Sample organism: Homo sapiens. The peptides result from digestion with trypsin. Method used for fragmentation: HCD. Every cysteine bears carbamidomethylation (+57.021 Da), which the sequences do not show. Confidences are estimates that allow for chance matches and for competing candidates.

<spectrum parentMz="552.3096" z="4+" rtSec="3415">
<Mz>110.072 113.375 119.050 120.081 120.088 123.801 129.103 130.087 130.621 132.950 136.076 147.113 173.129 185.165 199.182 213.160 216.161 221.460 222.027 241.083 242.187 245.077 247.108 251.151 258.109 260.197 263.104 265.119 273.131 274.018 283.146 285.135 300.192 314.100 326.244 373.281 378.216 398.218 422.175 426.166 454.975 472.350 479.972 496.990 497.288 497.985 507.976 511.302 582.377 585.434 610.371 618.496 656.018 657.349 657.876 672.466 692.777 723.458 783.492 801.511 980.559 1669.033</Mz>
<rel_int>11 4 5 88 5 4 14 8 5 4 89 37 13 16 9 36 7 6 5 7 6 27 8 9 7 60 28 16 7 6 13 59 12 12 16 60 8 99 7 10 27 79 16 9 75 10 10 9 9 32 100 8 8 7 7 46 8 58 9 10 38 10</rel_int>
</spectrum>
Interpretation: FHLVLLQEYFDESLVLLK
Probability: 0.99
Could also be: none
Calculated mass: 2205.2085 Da; Precursor mass error: +0.3 ppm; Matched intensity: 80%; From protein: Galactosylceramide sulfotransferase (GAL3ST1, Q99999); Residues: 246-263; Precursor neutral mass: 2205.209 Da; Residues whose order the peaks leave open: F1-H2, Q7-E8, Y9-D11
Assigned peaks:
imm. H	110.072
imm. F	120.081
y1-H2O	129.103
y1-NH3	130.087
imm. Y	136.076
y1	147.113
int(LV-CO)	185.165
int(LV)	213.160
y2-H2O	242.187
int(DE)	245.077
int(HL)	251.151
int(QE)	258.109
y2	260.197
int(FD)	263.104
b2	285.135
int(SLV)	300.192
int(LVL)	326.244
y3	373.281
b3	398.218
int(YFD)	426.166
y4	472.350
b4	497.288
a5	582.377
y5	585.434
b5	610.371
y6	672.466
b6	723.458
y7-H2O	783.492
y7	801.511
b8	980.559